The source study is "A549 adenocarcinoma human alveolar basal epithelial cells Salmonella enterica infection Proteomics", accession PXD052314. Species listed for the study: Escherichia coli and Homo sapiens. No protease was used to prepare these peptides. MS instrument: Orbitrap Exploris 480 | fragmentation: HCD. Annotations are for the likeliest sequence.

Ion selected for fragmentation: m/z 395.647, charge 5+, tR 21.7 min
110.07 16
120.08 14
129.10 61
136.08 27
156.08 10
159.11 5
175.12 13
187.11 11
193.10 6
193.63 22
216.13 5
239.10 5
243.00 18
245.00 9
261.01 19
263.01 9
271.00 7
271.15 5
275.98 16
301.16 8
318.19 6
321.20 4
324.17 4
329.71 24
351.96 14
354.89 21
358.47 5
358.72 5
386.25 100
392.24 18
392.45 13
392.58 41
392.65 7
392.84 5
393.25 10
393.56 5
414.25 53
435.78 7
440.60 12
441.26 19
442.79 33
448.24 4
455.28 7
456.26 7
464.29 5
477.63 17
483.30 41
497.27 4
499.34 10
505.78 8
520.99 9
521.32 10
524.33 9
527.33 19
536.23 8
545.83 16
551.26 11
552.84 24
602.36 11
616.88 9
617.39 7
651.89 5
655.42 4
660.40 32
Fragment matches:
  175.12 y1
  329.71 y5^2+
  386.25 y6^2+
  442.79 y7^2+
  524.33 y8^2+
  552.84 y9^2+
  616.88 y10^2+
  660.40 y11^2+
  440.60 y11^3+
  483.30 y12^3+
  520.99 y13^3+
  301.16 b3
  414.25 b4
  527.33 b5
  655.42 b6
  435.78 b8^2+
  464.29 b9^2+
  545.83 b10^2+
  602.36 b11^2+
  321.20 y5-NH3^2+
  499.34 a5
  392.24 precursor-NH3^5+
  216.13 internal KS
  136.08 immonium Y
  392.45 precursor-NH3^5+ iso1
  392.65 precursor-NH3^5+ iso2
  392.84 precursor-NH3^5+ iso3
  521.32 y13^3+ iso1
Shortlist: {"SRGIIKSKGYILQAKRR": "near certain"}
Elemental formula: C87H156N30O22
Theoretical neutral mass: 1973.2010 Da
Protein match: Glutamate--cysteine ligase regulatory subunit (GCLM, P48507)
Protein positions: 256-272
Taxon: Homo sapiens
Neutral mass: 1973.199 Da
Order taken from the database: S1-G3, Q13-R16